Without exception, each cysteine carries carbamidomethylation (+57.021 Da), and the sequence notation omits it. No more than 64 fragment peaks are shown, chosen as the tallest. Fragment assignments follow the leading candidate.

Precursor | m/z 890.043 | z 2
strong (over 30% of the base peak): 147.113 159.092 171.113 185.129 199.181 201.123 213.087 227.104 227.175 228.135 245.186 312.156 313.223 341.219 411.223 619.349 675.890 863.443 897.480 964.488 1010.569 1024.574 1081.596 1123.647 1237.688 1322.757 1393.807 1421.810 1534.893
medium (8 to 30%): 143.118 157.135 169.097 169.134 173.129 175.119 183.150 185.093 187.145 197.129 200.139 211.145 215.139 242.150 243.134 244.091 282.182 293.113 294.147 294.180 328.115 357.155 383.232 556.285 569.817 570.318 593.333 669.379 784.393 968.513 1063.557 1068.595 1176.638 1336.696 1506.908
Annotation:
| m/z | ion |
|---|---|
| 143.118 | a2 |
| 171.113 | b2 |
| 200.139 | a3 |
| 227.175 | y2-18 |
| 228.135 | b3 |
| 242.150 | AGI internal |
| 245.186 | y2 |
| 313.223 | a4 |
| 341.219 | b4 |
| 619.349 | b12^2 |
| 675.890 | b13^2 |
| 1024.574 | b10 |
| 1123.647 | b11 |
| 1237.688 | b12 |
| 1393.807 | a14 |
| 1421.810 | b14 |
| 1506.908 | a15 |
| 1534.893 | b15 |
Suggested sequence: VAGILEVGREVNLALLL, 99%
Elemental formula: C81H143N21O23
Monoisotopic mass: 1778.0666 Da
Intensity explained: 40%
Bonds covered: 9 of 16
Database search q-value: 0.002
From protein: protein-glutamine gamma-glutamyltransferase (TGM3, F6YMM5)
Residues: 490-506
Observed mass: 1778.071 Da
Termini: one end was not made by the enzyme

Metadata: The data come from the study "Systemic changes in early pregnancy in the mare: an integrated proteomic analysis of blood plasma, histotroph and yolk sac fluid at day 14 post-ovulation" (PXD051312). Origin (species): Equus caballus. The peptides result from digestion with trypsin. Note that fragmentation was by HCD.